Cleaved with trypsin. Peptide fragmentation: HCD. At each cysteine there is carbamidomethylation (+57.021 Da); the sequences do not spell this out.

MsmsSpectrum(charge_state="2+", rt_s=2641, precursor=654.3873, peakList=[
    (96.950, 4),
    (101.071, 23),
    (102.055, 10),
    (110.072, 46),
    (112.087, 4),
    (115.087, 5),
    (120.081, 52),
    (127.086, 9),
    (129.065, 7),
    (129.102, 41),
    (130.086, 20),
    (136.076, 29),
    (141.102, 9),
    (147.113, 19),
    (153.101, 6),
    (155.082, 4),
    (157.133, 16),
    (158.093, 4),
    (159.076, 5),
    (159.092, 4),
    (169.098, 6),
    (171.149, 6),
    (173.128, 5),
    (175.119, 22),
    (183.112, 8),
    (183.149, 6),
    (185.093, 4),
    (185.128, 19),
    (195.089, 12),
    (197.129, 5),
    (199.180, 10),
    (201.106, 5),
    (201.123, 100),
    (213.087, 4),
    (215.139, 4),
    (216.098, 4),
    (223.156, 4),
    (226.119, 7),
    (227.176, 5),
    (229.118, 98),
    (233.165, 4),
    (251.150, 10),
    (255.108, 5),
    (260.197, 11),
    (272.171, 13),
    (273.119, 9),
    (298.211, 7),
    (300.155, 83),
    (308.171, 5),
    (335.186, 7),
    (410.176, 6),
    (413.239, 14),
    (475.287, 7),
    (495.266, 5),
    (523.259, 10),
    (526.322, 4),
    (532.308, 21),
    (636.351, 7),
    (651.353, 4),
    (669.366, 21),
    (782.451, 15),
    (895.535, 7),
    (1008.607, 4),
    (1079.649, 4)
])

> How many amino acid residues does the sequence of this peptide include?
The peptide has 12 residues.

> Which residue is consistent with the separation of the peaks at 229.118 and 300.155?
The spacing of 71.037 matches alanine (A), whose residue mass is 71.037.

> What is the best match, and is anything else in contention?
* DLALILHGSQLK	99%

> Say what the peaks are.
  101.071 imm(Q)
  110.072 imm(H)
  129.102 y1-H2O
  130.086 y1-NH3
  147.113 y1
  157.133 internal LA-CO
  185.128 internal LA
  195.089 internal HG
  199.180 internal LI-CO
  201.123 a2
  216.098 internal SQ
  223.156 internal LH-CO
  227.176 internal LI
  229.118 b2
  251.150 internal LH
  255.108 internal GSQ-H2O
  260.197 y2
  273.119 internal GSQ
  298.211 internal LAL
  300.155 b3
  308.171 internal LHG
  335.186 y6^2+
  410.176 internal HGSQ
  413.239 b4
  475.287 y4
  526.322 b5
  532.308 y5
  651.353 y6-H2O
  669.366 y6
  782.451 y7
  895.535 y8
  1079.649 y10

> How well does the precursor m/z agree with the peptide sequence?
With a calculated m/z of 654.3877, the error comes to -0.6 ppm.

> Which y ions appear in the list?
y1, y2, y4, y5, y6, y7, y8 and y10.